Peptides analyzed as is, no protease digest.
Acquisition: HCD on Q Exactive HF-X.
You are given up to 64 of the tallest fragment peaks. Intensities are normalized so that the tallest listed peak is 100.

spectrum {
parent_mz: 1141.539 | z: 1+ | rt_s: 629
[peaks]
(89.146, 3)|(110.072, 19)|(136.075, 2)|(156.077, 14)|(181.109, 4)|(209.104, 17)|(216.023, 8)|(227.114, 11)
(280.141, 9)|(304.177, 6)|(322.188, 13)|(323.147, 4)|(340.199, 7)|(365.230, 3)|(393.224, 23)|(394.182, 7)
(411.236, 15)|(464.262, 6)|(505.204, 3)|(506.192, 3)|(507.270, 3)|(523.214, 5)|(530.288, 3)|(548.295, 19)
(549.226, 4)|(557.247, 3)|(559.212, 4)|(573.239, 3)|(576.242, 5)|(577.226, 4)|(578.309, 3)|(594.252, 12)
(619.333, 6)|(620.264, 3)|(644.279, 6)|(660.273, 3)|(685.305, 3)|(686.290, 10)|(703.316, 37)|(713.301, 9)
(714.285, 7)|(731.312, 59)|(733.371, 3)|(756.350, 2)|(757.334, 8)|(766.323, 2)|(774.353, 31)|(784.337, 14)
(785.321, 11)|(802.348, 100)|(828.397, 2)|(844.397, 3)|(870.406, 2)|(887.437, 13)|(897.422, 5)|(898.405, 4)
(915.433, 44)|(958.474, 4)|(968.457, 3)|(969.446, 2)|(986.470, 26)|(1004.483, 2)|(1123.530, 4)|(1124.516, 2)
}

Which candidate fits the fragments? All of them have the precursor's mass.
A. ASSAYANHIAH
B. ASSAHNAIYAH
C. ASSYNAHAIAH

C, which is ASSYNAHAIAH. Series b and y, matched ions: 6 for A, 4 for B and 13 for C.

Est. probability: 99%
Annotated peaks: 110.072 = imm. H, 136.075 = imm. Y, 156.077 = y1, 209.104 = y2-H2O, 227.114 = y2, 280.141 = int. AHA, 322.188 = y3-H2O, 323.147 = int. NAH, 340.199 = y3, 393.224 = y4-H2O, 394.182 = int. NAHA, 411.236 = y4, 505.204 = b5-H2O, 506.192 = b5-NH3, 523.214 = b5, 548.295 = y5, 576.242 = b6-H2O, 577.226 = b6-NH3, 594.252 = b6, 619.333 = y6, 703.316 = a7, 713.301 = b7-H2O, 714.285 = b7-NH3, 731.312 = b7, 733.371 = y7, 774.353 = a8, 784.337 = b8-H2O, 785.321 = b8-NH3, 802.348 = b8, 887.437 = a9, 897.422 = b9-H2O, 898.405 = b9-NH3, 915.433 = b9, 958.474 = a10, 968.457 = b10-H2O, 969.446 = b10-NH3, 986.470 = b10, 1123.530 = precursor-H2O, 1124.516 = precursor-NH3